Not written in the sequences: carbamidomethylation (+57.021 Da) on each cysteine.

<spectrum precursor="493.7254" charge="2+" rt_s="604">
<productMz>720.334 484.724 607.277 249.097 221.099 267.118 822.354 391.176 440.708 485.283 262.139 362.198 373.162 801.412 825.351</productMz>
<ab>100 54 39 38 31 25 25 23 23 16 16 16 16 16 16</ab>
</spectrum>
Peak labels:
249.097 → b2-H2O
262.139 → y2
391.176 → y3
484.724 → parent-H2O++
720.334 → y6
Sequence: EHLTDEDK (90%)
Modifications: none
Explained intensity: 51%
Cleavages seen: 3 of 7
From protein: Plastin-1 (Pls1, Q3V0K9)
Organism: Mus musculus
Observed mass: 985.436 Da
Order not fixed by the main ion series: E1-H2, L3-D5, D7-K8

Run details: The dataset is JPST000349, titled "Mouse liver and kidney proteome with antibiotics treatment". Biological source: Mus musculus. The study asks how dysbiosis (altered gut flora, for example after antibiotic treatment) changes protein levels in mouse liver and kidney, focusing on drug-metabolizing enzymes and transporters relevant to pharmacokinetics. The sample: material: kidney. Digestion was done with trypsin. The experiment used TripleTOF 5600 as its mass spectrometer.